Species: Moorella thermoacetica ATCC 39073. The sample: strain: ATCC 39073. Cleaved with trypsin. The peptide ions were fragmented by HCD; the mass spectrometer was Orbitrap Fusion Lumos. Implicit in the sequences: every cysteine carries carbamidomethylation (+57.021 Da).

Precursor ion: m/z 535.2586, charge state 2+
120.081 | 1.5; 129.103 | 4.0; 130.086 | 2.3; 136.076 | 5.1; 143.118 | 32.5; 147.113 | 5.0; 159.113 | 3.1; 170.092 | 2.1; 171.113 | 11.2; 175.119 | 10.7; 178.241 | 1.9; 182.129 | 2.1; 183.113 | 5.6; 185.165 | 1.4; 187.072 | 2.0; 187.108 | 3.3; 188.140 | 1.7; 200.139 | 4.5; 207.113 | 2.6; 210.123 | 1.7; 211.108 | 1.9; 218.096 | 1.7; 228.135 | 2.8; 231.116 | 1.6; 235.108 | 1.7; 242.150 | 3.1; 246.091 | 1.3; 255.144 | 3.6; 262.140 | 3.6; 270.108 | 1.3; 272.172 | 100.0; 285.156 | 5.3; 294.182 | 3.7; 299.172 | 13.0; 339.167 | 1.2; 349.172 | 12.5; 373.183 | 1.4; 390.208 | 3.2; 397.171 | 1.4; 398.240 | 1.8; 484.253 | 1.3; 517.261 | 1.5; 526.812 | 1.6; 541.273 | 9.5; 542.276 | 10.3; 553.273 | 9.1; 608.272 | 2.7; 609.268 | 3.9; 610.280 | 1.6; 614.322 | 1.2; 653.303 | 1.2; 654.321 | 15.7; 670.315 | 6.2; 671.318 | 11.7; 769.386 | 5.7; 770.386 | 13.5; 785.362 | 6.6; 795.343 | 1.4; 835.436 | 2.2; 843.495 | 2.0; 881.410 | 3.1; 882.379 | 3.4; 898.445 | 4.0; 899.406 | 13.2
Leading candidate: GINMTYSQR
Conf.: 99%
Next best: none close
Modified residues: none | Chemical formula: C44H72N14O15S | Matched intensity: 29% | Backbone bonds with an ion: 6 of 8 | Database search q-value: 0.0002 | Protein: Pyruvate:ferredoxin oxidoreductase (Moth_0064, Q2RMD6) | Residues: 1079-1087 | Species: Moorella thermoacetica | Precursor neutral mass: 1068.503 Da | Peptide ends: one end was not made by the enzyme | Residues whose order the peaks leave open: G1-I2, S7-Q8
Identified fragments: 175.119 -> y1, 390.208 -> y3, 553.273 -> y4, 654.321 -> y5, 785.362 -> y6, 899.406 -> y7, 171.113 -> b2, 285.156 -> b3, 373.183 -> y3-NH3, 882.379 -> y7-NH3, 143.118 -> a2, 136.076 -> imm. Y